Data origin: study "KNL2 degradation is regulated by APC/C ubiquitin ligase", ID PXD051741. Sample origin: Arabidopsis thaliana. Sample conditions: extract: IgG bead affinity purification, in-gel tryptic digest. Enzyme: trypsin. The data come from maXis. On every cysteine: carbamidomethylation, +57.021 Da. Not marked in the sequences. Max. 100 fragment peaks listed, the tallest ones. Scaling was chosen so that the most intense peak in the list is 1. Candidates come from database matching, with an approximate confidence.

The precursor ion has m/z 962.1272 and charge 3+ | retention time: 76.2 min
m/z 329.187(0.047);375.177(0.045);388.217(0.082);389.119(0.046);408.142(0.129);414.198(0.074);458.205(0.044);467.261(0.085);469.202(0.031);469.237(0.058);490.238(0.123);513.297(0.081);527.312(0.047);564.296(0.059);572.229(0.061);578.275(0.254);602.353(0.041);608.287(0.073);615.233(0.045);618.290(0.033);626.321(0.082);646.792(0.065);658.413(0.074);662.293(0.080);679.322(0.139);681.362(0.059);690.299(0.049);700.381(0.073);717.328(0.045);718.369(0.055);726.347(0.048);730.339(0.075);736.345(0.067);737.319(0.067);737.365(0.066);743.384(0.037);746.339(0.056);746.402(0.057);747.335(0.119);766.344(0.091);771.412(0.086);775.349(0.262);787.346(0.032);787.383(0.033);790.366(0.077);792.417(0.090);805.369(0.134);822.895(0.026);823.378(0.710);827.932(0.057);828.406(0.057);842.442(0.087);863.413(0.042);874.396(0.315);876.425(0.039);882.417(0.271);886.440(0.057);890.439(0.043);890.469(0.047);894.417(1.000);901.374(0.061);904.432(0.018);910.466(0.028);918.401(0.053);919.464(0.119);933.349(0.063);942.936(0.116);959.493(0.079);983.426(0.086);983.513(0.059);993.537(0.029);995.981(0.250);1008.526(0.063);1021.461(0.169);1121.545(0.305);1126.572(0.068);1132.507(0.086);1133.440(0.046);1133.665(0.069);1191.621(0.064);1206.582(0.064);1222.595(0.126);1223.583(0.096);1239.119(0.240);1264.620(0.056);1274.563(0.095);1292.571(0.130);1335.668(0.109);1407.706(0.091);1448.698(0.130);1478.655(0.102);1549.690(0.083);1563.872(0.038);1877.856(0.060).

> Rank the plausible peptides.
EDYPQLQFEAAWALTNIASGTSENTK
Reliability: almost certain, 99%

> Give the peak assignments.
894.417 [y9] | 823.378 [y8] | 874.396 [b7] | 1121.545 [y11] | 578.275 [y5] | 1239.119 [y23²⁺] | 1021.461 [b8] | 679.322 [y6] | 805.369 [y8-H2O] | 1292.571 [b11] | 408.142 [b3] | 1222.595 [y12] | 1335.668 [y13] | 1478.655 [b12] | 1274.563 [b11-H2O] | 1132.507 [b9-H2O] | 467.261 [internal PQLQ] | 1549.690 [b13] | 662.293 [y6-NH3] | 1126.572 [y21²⁺] | 736.345 [y7] | 1877.856 [b16] | 746.339 [b6] | 615.233 [b5-H2O] | 458.205 [internal EAAW]

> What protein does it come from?
Importin subunit alpha-2 (IMPA2, F4JL11), residues 132 to 157 (shared; other genes: 2).

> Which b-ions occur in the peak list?
b3, b6, b7, b8, b11, b12, b13 and b16.

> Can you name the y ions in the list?
y5, y6, y7, y8, y9, y11, y12, y13, y21 and y23.

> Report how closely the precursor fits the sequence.
With a calculated m/z of 962.1260, the error comes to +1.2 ppm.